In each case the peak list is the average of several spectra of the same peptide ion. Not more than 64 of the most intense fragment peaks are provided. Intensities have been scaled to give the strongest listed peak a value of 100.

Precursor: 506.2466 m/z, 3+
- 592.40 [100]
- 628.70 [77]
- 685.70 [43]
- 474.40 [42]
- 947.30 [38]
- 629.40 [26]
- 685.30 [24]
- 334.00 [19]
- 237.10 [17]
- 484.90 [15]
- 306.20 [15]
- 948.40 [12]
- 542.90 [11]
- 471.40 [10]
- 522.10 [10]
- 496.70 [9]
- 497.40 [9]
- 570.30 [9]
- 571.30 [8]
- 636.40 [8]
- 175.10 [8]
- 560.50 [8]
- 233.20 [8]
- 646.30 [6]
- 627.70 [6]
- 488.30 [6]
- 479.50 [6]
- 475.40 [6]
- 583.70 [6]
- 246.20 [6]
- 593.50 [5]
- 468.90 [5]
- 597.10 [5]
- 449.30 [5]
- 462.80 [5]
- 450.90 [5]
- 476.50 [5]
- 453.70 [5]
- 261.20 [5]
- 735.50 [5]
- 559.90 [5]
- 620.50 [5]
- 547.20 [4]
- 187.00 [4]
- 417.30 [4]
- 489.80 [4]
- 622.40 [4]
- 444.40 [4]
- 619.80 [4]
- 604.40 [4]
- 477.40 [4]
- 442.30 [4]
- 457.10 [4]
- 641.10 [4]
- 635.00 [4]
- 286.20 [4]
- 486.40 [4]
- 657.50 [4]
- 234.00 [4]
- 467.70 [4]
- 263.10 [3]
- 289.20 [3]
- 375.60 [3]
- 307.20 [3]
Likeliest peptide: FWVHPDNVM(ox)EVK - 99%
Elemental formula: C70H101N17O19S
Backbone bonds with an ion: 6 of 11
From protein: Vacuolar transporter chaperone complex subunit 2 (vtc2, O13718)
Position in protein: 206-217
Residues the ladder does not order: P5-V8, M9-E10, V11-K12
Ions assigned: 592.40 [y10 2+], 474.40 [y8 2+], 947.30 [y8], 685.30 [y11 2+], 334.00 [b2], 306.20 [a2], 948.40 [y8 M+1], 542.90 [y9 2+], 522.10 [y4], 570.30 [b4], 636.40 [b10 2+], 246.20 [y2]

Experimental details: The analysed material came from Schizosaccharomyces pombe. Fragmentation | CID. Fragment tolerance: 0.5 m/z.